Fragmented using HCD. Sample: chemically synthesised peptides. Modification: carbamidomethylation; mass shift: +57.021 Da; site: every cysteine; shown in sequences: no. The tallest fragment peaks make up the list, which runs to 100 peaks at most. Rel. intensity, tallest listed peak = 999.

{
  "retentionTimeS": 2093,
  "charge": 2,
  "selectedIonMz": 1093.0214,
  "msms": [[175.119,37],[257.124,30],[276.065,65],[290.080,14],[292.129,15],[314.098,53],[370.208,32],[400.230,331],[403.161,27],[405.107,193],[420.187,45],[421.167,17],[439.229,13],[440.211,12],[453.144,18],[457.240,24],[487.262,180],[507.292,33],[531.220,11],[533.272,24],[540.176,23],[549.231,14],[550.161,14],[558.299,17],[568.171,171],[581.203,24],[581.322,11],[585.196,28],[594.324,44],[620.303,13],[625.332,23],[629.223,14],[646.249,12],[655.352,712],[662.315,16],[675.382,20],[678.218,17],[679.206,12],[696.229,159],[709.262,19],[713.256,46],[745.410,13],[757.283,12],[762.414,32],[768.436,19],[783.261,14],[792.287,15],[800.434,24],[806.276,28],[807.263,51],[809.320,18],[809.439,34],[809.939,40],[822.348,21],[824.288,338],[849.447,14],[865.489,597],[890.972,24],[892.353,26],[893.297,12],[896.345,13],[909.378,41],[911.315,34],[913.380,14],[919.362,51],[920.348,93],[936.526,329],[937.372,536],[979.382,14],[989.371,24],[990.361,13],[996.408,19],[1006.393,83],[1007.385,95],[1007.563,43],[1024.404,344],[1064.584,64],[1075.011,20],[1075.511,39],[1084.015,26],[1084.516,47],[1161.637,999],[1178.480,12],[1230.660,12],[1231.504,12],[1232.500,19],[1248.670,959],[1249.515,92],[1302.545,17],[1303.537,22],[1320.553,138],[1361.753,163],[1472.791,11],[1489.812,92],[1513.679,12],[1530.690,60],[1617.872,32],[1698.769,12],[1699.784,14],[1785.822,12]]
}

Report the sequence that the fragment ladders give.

Precursor at m/z 1093.0214 and 2+, hence neutral mass 2184.028 Da.

y ladder from the C-terminus, baseline water + proton = 19.018:
y1 175.119: +156.101 = R
y 400.230: +225.111 = a gap that fits P + Q (order open)
y 487.262: +87.032 = S
y 558.299: +71.037 = A
y 655.352: +97.053 = P
y 768.436: +113.084 = L/I
y 865.489: +97.053 = P
y 936.526: +71.037 = A
y 1007.563: +71.037 = A
y 1064.584: +57.021 = G
y 1161.637: +97.053 = P
y 1248.670: +87.033 = S
y 1361.753: +113.083 = L/I
y 1489.812: +128.059 = Q
y 1617.872: +128.060 = Q
From the last y ion to the intact peptide (MH+): 567.16 = residues not identified by this step

b ions: N-terminus first, starting mass one proton (1.007):
b2 276.065: +275.058 = a gap that fits C(+57.02) + D (order open)
b3 405.107: +129.042 = E
b4 568.171: +163.064 = Y
b5 696.229: +128.058 = Q
b6 824.288: +128.059 = Q
b7 937.372: +113.084 = L/I
b8 1024.404: +87.032 = S
b10 1178.480: +154.076 = a gap that fits G + P (order open)
b11 1249.515: +71.035 = A
b12 1320.553: +71.038 = A
b14 1530.690: +210.137 = a gap that fits L/I + P (order open)
b16 1698.769: +168.079 = a gap that fits A + P (order open)

So far the sequence reads [275.058 Da]EYQQLSPGAAPLPAS[225.111 Da]R, with masses in place of the unread parts. I and L are not distinguished.

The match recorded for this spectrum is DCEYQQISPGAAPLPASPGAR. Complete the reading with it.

275.058 = DC(+57.02) (calculated 275.058)
225.111 = PGA (calculated 225.111)
Whole peptide: calculated 2184.027 Da, measured 2184.028.

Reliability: confident, 99%
Assigned peaks: 175.119 -> y(1) | 257.124 -> internal QQ | 276.065 -> b(2) | 290.080 -> internal CE | 292.129 -> internal YQ | 370.208 -> internal QQI | 400.230 -> y(4) | 405.107 -> b(3) | 420.187 -> internal YQQ | 453.144 -> internal CEY | 457.240 -> internal QQIS | 487.262 -> y(5) | 507.292 -> internal PGAAPL | 533.272 -> internal YQQI | 540.176 -> a(4) | 549.231 -> internal EYQQ | 550.161 -> b(4)-H2O | 558.299 -> y(6) | 568.171 -> b(4) | 581.203 -> internal CEYQ | 581.322 -> y(13)++ | 655.352 -> y(7) | 678.218 -> b(5)-H2O | 679.206 -> b(5)-NH3 | 696.229 -> b(5) | 745.410 -> y(16)++ | 768.436 -> y(8) | 800.434 -> y(17)-H2O++ | 806.276 -> b(6)-H2O | 807.263 -> b(6)-NH3 | 809.439 -> y(17)++ | 809.939 -> y(17)++ isotope | 824.288 -> b(6) | 865.489 -> y(9) | 890.972 -> y(18)++ | 909.378 -> a(7) | 919.362 -> b(7)-H2O | 920.348 -> b(7)-NH3 | 936.526 -> y(10) | 937.372 -> b(7) | 996.408 -> a(8) | 1006.393 -> b(8)-H2O | 1007.385 -> b(8)-NH3 | 1007.563 -> y(11) | 1024.404 -> b(8) | 1064.584 -> y(12) | 1084.015 -> prec-H2O++ | 1084.516 -> prec-NH3++ | 1161.637 -> y(13) | 1178.480 -> b(10) | 1230.660 -> y(14)-H2O | 1231.504 -> b(11)-H2O | 1232.500 -> b(11)-NH3 | 1248.670 -> y(14) | 1249.515 -> b(11) | 1302.545 -> b(12)-H2O | 1303.537 -> b(12)-NH3 | 1320.553 -> b(12) | 1361.753 -> y(15) | 1472.791 -> y(16)-NH3 | 1489.812 -> y(16) | 1530.690 -> b(14) | 1617.872 -> y(17) | 1698.769 -> b(16) | 1699.784 -> b(16) isotope | 1785.822 -> b(17)